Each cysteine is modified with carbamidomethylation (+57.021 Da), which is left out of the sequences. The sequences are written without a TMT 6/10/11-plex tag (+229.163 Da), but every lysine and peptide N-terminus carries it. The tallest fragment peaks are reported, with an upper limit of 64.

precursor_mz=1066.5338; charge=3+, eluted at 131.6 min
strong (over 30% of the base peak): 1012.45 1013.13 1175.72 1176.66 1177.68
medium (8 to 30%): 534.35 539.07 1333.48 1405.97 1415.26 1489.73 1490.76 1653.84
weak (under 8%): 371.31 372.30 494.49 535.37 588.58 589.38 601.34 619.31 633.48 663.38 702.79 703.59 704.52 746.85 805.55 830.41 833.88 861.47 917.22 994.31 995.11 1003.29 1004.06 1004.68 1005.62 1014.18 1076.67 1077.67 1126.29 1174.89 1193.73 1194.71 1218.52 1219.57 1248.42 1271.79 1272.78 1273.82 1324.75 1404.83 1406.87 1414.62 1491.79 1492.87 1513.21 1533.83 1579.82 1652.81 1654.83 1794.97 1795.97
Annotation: 371.31 (y3 +PVR); 534.35 (y4 +Y); 633.48 (y5 +V); 805.55 (y7 +TA); 1193.73 (y10 +PYQ); 1404.83 (y12 +PN); 1012.45 (y18^2); 663.38 (b4); 861.47 (b6 +PT); 1076.67 (b9 +SGA); 539.07 (b9^2); 1175.72 (b10 +V); 1272.78 (b11 +P); 372.30 (y3 M+1); 535.37 (y4 M+1); 1176.66 (b10 M+1); 1273.82 (b11 M+1)
Sequences that fit:
1. VSCSPTSGAVPPYSSSPNPYQTAVYPVR (99%)
PTMs: only the fixed ones; Molecular formula: C139[13C]4H218N35[15N]O45S; Calculated monoisotopic mass: 3196.5702 Da; Precursor error: +2.9 ppm; Explained intensity: 51%; Bond coverage: 11 of 27; From protein: Myelin-associated neurite-outgrowth inhibitor (FAM168B, A1KXE4); Position in protein: 61-88; Protein's organism: Homo sapiens; Neutral mass: 3196.580 Da

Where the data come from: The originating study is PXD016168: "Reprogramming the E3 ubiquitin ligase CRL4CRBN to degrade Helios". The sample derives from Homo sapiens. Peptides were produced with trypsin as the protease. The fragmentation method was CID, and the measurements were made on Orbitrap Fusion Lumos. Fragment masses are of low resolution, good to about 0.5 m/z.